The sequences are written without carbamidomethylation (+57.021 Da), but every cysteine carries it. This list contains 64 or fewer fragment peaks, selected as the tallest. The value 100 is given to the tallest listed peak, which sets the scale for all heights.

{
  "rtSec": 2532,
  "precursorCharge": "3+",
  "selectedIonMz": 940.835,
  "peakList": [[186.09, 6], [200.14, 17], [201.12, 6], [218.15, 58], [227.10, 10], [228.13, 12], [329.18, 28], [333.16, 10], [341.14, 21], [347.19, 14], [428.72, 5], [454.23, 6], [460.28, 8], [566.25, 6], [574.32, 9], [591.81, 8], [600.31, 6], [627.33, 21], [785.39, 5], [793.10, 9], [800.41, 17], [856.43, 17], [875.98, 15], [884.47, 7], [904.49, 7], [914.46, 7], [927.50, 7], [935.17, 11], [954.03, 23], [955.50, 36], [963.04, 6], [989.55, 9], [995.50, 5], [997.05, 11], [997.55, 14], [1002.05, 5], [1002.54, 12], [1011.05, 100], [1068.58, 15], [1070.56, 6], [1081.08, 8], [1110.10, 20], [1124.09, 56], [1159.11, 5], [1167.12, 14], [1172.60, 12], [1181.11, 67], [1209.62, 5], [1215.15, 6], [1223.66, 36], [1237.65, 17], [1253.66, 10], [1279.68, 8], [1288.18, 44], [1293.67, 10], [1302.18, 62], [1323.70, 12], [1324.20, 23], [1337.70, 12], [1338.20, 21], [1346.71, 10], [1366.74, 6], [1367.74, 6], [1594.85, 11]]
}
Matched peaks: [(218.15, "y(2)"), (347.19, "y(3)"), (460.28, "y(4)"), (574.32, "y(5)"), (800.41, "y(7)"), (914.46, "y(8)"), (201.12, "b(2)"), (329.18, "b(3)"), (600.31, "b(5)"), (785.39, "b(7)"), (856.43, "b(8)"), (428.72, "b(8)++"), (955.50, "b(9)"), (1068.58, "b(10)"), (591.81, "b(11)++"), (1253.66, "b(12)"), (627.33, "b(12)++"), (1366.74, "b(13)"), (1594.85, "b(15)"), (875.98, "b(16)++"), (904.49, "b(17)++"), (954.03, "b(18)++"), (1011.05, "b(19)++"), (1124.09, "b(21)++"), (1181.11, "b(22)++"), (1237.65, "b(23)++"), (1302.18, "b(24)++"), (1337.70, "b(25)++"), (200.14, "y(2)-H2O"), (1209.62, "y(11)-NH3"), (1002.54, "b(19)-NH3++"), (1172.60, "b(22)-NH3++"), (1293.67, "b(24)-NH3++"), (927.50, "a(9)"), (935.17, "parent-NH3+++"), (186.09, "internal AN"), (227.10, "internal PE"), (228.13, "internal LN"), (341.14, "internal NPE"), (454.23, "internal PENL"), (1338.20, "b(25)++ 13C"), (1367.74, "b(13) 13C")]
Candidates, best first:
1. LSQDRANAVLNALVERGVNPENLEAK | very high
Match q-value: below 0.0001; Organism: Flavobacterium johnsoniae

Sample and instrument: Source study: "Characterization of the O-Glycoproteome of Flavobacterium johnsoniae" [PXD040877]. The biological material was derived from Flavobacterium johnsoniae UW101. Experimental condition: strain: UW101; extract: SDS-PAGE gel bands, trypsin digest. The enzyme used for digestion was trypsin. Instrument: Orbitrap Fusion Lumos.